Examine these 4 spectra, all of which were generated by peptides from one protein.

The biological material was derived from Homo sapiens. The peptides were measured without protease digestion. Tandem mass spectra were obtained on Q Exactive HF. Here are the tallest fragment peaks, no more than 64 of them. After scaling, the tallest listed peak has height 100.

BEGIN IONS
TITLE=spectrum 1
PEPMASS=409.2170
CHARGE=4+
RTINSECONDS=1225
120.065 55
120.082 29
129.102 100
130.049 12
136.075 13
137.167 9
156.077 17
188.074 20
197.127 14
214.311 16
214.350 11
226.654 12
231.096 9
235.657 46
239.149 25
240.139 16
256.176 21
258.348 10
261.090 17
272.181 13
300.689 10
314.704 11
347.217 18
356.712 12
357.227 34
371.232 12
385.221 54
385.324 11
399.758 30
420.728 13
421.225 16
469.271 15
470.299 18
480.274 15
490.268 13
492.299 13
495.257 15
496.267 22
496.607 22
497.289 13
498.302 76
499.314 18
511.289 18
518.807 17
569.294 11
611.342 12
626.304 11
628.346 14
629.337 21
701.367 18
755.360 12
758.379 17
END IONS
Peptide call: VRELMEEKKEEIT (prob. 99%)
Assigned peaks: y1 = 120.065; b2-17^2+ = 120.082; b2-17 = 239.149; b2 = 256.176; a3 = 357.227; b3 = 385.221; b4-18 = 480.274; b4 = 498.302; b4 M+1 = 499.314; b5-18 = 611.342; b10-17^2+ = 628.346; b5 = 629.337; b11^2+ = 701.367; b6 = 758.379

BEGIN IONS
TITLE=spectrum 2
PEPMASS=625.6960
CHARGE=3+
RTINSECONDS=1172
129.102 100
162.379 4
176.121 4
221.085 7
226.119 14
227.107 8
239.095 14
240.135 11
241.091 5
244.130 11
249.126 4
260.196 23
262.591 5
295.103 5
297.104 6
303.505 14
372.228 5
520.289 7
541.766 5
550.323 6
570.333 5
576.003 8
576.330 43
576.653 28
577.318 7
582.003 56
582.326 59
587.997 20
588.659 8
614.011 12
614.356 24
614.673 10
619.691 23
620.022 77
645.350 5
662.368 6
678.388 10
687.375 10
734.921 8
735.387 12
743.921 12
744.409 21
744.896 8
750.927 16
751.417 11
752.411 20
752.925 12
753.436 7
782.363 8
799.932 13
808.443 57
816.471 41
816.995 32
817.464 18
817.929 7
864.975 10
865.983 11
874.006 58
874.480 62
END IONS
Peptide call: KDKTLLRDEKKMEKL (prob. 99%)
Assigned peaks: b2-18 = 226.119; b2-17 = 227.107; b2 = 244.130; y2 = 260.196; b3 = 372.228; y4 = 520.289; b9^2+ = 550.323; b10^2+ = 614.356; precursor-18^3+ = 619.691; precursor-17^3+ = 620.022; y10^2+ = 645.350; b11^2+ = 678.388; b12-18^2+ = 734.921; b12-17^2+ = 735.387; b12^2+ = 743.921; y12^2+ = 752.411; y12^2+ M+1 = 752.925; y12^2+ M+2 = 753.436; b13-17^2+ = 799.932; b13^2+ = 808.443; y13^2+ = 816.471; y14-18^2+ = 864.975; y14^2+ = 874.006

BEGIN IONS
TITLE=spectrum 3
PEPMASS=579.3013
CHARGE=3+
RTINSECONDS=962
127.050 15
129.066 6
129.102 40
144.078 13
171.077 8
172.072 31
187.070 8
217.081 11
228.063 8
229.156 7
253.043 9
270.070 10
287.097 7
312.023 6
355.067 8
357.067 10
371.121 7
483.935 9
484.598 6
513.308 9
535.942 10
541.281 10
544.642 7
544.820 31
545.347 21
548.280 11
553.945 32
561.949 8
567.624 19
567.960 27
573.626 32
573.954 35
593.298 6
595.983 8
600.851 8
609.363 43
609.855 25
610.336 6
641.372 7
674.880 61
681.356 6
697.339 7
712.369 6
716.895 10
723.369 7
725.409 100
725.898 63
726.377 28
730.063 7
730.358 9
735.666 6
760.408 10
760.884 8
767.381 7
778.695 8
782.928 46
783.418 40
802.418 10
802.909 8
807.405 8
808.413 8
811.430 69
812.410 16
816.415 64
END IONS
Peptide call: NGDTMEYRKKQRPL (prob. 99%)
Assigned peaks: a2 = 144.078; b2 = 172.072; internal DT = 217.081; y2 = 229.156; b3-17 = 270.070; b3 = 287.097; b4-17 = 371.121; y11^3+ = 483.935; y4 = 513.308; y13^3+ = 541.281; precursor-17^3+ = 573.626; precursor-17^3+ M+1 = 573.954; y9-17^2+ = 600.851; y9^2+ = 609.363; y9^2+ M+1 = 609.855; y10^2+ = 674.880; y11-17^2+ = 716.895; y11^2+ = 725.409; y11^2+ M+1 = 725.898; y12^2+ = 782.928; y12^2+ M+1 = 783.418; y13-18^2+ = 802.418; b13^2+ = 802.909; y13^2+ = 811.430

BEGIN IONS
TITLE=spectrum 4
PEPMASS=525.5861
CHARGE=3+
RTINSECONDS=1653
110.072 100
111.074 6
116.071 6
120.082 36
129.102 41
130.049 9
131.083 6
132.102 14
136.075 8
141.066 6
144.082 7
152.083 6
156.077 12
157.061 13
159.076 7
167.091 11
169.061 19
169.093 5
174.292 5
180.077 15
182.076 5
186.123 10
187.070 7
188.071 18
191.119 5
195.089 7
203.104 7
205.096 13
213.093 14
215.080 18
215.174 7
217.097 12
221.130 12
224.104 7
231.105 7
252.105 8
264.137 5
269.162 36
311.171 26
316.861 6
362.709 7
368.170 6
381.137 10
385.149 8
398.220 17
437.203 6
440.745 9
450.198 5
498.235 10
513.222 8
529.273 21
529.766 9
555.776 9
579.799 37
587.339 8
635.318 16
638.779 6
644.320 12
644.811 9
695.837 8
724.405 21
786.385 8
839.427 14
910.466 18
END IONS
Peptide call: EGTETFADHREGIL (prob. 99%)
Assigned peaks: Imm-H = 110.072; Imm-H M+1 = 111.074; Imm-F = 120.082; y1 = 132.102; a2 = 159.076; b2-18 = 169.061; b2 = 187.070; y6^2+ = 362.709; y9^2+ = 529.273; y9^2+ M+1 = 529.766; y10^2+ = 579.799; y5 = 587.339; y11-18^2+ = 635.318; y11^2+ = 644.320; y11^2+ M+1 = 644.811; y6 = 724.405; y7 = 839.427; y8 = 910.466

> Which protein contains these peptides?
Talin-1 (TLN1, Q9Y490).